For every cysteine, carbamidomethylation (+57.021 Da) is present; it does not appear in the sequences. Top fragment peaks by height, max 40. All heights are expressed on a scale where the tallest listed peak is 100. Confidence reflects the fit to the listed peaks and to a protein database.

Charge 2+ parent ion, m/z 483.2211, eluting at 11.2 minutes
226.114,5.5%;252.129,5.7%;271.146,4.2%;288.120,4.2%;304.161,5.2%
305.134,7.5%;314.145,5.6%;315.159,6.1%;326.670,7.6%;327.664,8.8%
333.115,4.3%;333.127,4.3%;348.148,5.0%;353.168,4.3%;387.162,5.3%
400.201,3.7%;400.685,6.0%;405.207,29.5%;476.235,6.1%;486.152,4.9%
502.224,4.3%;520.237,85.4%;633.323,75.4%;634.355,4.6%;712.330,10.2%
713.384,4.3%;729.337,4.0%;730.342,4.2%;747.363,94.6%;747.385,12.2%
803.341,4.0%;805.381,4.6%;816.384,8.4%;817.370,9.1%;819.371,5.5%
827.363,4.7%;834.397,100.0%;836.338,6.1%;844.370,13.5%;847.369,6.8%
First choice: MSNIDTER (confidence 0.99)
Molecular formula: C37H64N12O16S
Calculated monoisotopic mass: 964.4284 Da
Error: -0.8 ppm
Matched intensity: 71%
Cleavages seen: 6 of 7
Precursor neutral mass: 964.428 Da
Order not fixed by the main ion series: E7-R8
Labelled peaks: 304.161 y2, 405.207 y3, 520.237 y4, 633.323 y5, 747.363 y6, 834.397 y7, 333.127 b3, 502.224 y4-H2O, 730.342 y6-NH3, 816.384 y7-H2O, 817.370 y7-NH3

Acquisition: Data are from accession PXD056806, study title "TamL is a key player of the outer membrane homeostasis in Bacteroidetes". This one is from Flavobacterium johnsoniae. Digestion of the proteins employed trypsin. Data were collected on timsTOF Pro.